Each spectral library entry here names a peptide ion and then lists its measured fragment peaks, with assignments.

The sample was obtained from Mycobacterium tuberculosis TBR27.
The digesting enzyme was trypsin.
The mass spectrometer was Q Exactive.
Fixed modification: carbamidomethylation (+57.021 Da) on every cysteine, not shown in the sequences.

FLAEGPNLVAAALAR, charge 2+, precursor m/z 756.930
> 120.081,48 (imm F)
> 129.102,8
> 136.076,7
> 147.076,5
> 155.081,2 (GP internal)
> 157.133,8 (LA-CO internal)
> 159.113,13
> 173.092,5 (AE-CO internal)
> 173.129,6
> 175.119,17 (y1+)
> 185.128,11 (LA internal)
> 187.108,2
> 201.087,12 (AE internal)
> 201.123,7
> 212.103,11 (PN internal)
> 226.119,2
> 228.134,3 (NL internal)
> 233.165,93 (a2+)
> 241.081,2
> 246.156,8 (y2+)
> 258.108,18 (AEG internal)
> 261.160,74 (b2+)
> 269.124,6 (GPN internal)
> 287.177,4
> 314.174,3 (LAE internal)
> 318.181,5
> 325.187,8 (PNL internal)
> 332.197,28 (b3+)
> 348.158,2
> 354.213,4
> 359.241,9 (y3+)
> 377.181,2
> 380.156,5
> 382.207,5 (GPNL internal)
> 401.217,2
> 424.182,2
> 430.277,12 (y4+)
> 433.245,7 (a4+)
> 436.256,5
> 452.178,3
> 453.280,3
> 461.238,5 (b4+)
> 464.251,3
> 493.239,10
> 494.227,3
> 498.304,11 (y10++)
> 501.314,19 (y5+)
> 537.271,2
> 572.351,73 (y6+)
> 573.365,14 (y6+ isotope)
> 628.644,4
> 653.350,2
> 671.420,75 (y7+)
> 784.502,20 (y8+)
> 785.381,4
> 842.436,2 (b8+)
> 898.548,10 (y9+)
> 995.600,71 (y10+)
> 1052.619,100 (y11+)
> 1163.637,5
> 1181.661,38 (y12+)
> 1217.656,2
> 1235.682,2 (y13-NH3+)
> 1252.699,42 (y13+)
Assignment confidence: 99%

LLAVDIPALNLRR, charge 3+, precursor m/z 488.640
> 120.081,6
> 129.102,2
> 133.086,5
> 136.076,3
> 143.118,14 (AV-CO internal)
> 157.134,3 (LA-CO internal)
> 158.092,2 (y1-NH3+)
> 159.113,3
> 169.097,3 (PA internal)
> 171.113,11 (AV internal)
> 175.119,31 (y1+)
> 185.128,6 (LA internal)
> 187.108,2 (VD-CO internal)
> 199.181,65 (a2+)
> 201.123,10
> 215.103,2 (VD internal)
> 217.133,5
> 227.175,30 (b2+)
> 229.155,7
> 245.129,5
> 282.181,2 (IPA internal)
> 286.140,31 (AVD internal)
> 298.212,8 (b3+)
> 303.177,2
> 369.198,2
> 371.227,2
> 399.222,2 (LAVD internal)
> 411.751,8 (y7-NH3++)
> 416.262,2
> 420.208,2
> 420.264,52 (y7++)
> 448.228,2
> 468.287,6
> 476.806,100 (y8++)
> 534.319,19 (y9++)
> 539.305,10
> 541.325,2 (y4-NH3+)
> 557.309,2
> 583.854,17 (y10++)
> 601.856,2
> 610.342,13
> 619.373,78 (y11++)
> 634.335,2
> 638.817,2
> 639.323,5
> 654.406,2 (y5-NH3+)
> 665.407,9 (PALNLR internal)
> 670.394,2
> 675.912,16 (y12++)
> 676.367,5
> 676.406,5 (y12++ isotope)
> 683.422,7
> 723.421,2
> 725.445,5 (y6-NH3+)
> 732.399,2
> 733.362,10
> 779.484,3
> 794.468,4
> 796.513,2
> 797.499,3
> 803.488,2
> 822.496,20 (y7-NH3+)
> 839.520,19 (y7+)
> 1050.620,2
Assignment confidence: 99%

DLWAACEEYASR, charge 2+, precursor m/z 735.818
> 130.065,6
> 132.081,6
> 136.076,4 (imm Y)
> 141.102,2
> 158.094,4 (y1-NH3+)
> 159.092,100 (imm W)
> 170.060,3
> 175.119,8 (y1+)
> 183.113,2
> 187.087,6
> 201.123,27 (a2+)
> 213.103,3
> 215.139,2
> 226.119,3
> 229.118,9 (b2+)
> 230.129,8 (WA-CO internal)
> 241.098,3
> 245.125,2 (y2-NH3+)
> 258.125,10 (WA internal)
> 262.150,6 (y2+)
> 279.134,4
> 284.138,2
> 286.139,2
> 288.203,2
> 290.080,2 (CE internal)
> 298.140,2
> 300.173,2 (LW internal)
> 307.141,3
> 329.159,4 (WAA internal)
> 333.188,7 (y3+)
> 370.174,4
> 371.189,2
> 378.177,2
> 397.183,2 (b3-H2O+)
> 415.198,15 (b3+)
> 419.122,3 (CEE internal)
> 470.305,2
> 471.301,2
> 472.301,2
> 486.234,8 (b4+)
> 496.252,12 (y4+)
> 529.278,1 (a5+)
> 557.271,2 (b5+)
> 558.273,2
> 573.336,6
> 614.254,2
> 625.295,9 (y5+)
> 754.334,8 (y6+)
> 755.338,9
> 816.464,1
> 822.936,2
> 896.374,1
> 897.348,3 (y7-NH3+)
> 914.365,18 (y7+)
> 915.368,26
> 968.395,2
> 985.403,26 (y8+)
> 986.406,43
> 1011.637,5
> 1056.440,20 (y9+)
> 1057.443,44
> 1130.652,1
> 1242.532,2
> 1243.519,7
Assignment confidence: 99%

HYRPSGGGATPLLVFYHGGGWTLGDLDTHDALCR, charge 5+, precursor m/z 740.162
> 120.081,83 (imm F)
> 130.065,18
> 136.075,36 (imm Y)
> 144.081,18
> 159.091,18 (imm W)
> 175.119,28 (y1+)
> 183.150,29 (PL-CO internal)
> 201.123,18
> 211.144,31 (PL internal)
> 249.160,19
> 301.129,25 (b2+)
> 324.228,26 (PLL internal)
> 332.123,78
> 386.182,35 (y6++)
> 436.707,49 (y7++)
> 442.214,64 (b9++)
> 470.726,30
> 483.729,44 (b10-H2O++)
> 492.737,73 (b10++)
> 519.268,62 (y4+)
> 532.261,20 (b11-H2O++)
> 550.765,31 (y9++)
> 570.337,30
> 583.807,23
> 597.804,94 (b12++)
> 634.297,79 (y5+)
> 636.788,21 (y11++)
> 641.330,19
> 654.347,95 (b13++)
> 660.971,21 (y18+++)
> 661.303,41 (y18+++ isotope)
> 693.832,18
> 703.881,71 (b14++)
> 735.366,33
> 736.756,23 (precursor-NH3^5)
> 736.960,21 (precursor-NH3^5 isotope)
> 737.160,20 (precursor-NH3^5 2nd isotope)
> 737.358,24 (b7-H2O+)
> 771.355,44 (y6+)
> 777.411,19 (b15++)
> 777.913,22 (b15++ isotope)
> 784.430,40
> 798.036,21
> 804.402,29
> 813.403,29
> 856.441,42
> 872.397,47 (y7+)
> 873.415,23 (y7+ isotope)
> 883.404,30 (b9+)
> 888.446,100
> 890.454,19
> 896.464,24
> 922.421,51 (y17++)
> 966.452,40 (b10-H2O+)
> 984.453,44 (b10+)
> 985.528,20
> 987.432,32 (y8+)
> 988.434,35 (y8+ isotope)
> 990.949,35 (y18++)
> 1020.481,20
> 1021.499,21
> 1100.521,20 (y9+)
> 1272.548,43 (y11+)
> 1273.567,24 (y11+ isotope)
Assignment confidence: 99%